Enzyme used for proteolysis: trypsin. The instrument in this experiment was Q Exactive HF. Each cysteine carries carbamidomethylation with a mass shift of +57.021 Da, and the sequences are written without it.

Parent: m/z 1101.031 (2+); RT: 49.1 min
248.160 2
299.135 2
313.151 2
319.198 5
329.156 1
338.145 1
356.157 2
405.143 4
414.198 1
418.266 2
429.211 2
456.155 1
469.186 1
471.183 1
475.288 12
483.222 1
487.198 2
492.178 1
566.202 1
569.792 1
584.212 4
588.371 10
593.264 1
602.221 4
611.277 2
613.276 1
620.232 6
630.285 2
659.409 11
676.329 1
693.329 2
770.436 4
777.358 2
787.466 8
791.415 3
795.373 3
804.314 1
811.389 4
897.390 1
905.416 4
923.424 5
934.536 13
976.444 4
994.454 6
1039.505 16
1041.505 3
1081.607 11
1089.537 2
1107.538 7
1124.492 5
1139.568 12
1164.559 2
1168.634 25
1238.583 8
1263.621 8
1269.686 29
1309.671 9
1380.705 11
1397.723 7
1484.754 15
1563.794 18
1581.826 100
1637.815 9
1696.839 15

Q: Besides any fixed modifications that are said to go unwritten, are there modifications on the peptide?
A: No modifications to list.

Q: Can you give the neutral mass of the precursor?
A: Neutral mass: 2200.047 Da; formula: (m/z − 1.00728) × 2.

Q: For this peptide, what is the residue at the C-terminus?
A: Lysine [K].

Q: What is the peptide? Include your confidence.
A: AGSTGMDPSQTSFFQALGVATK
Confidence in the match: 99%

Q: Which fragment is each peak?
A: y2 at 248.160, b4-H2O at 299.135, PSQ internal at 313.151, y3 at 319.198, b5-H2O at 356.157, TGMD internal at 405.143, PSQT internal at 414.198, y4 at 418.266, y5 at 475.288, TSFF internal at 483.222, b6-H2O at 487.198, y6 at 588.371, b7-H2O at 602.221, b7 at 620.232, y7 at 659.409, y8-NH3 at 770.436, y8 at 787.466, y15++ at 791.415, b9 at 804.314, y9 at 934.536, y10 at 1081.607, y11 at 1168.634, y12 at 1269.686, y13-NH3 at 1380.705, y15 at 1581.826, y16 at 1696.839

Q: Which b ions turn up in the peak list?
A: b7 and b9.

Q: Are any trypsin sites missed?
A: None were missed.

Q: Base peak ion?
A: Assignment for m/z 1581.826: y15, i.e. the last 15 residues (PSQTSFFQALGVATK), charge 1+.

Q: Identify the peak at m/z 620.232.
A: m/z 620.232 = b7; the first 7 residues (AGSTGMD), charge 1+.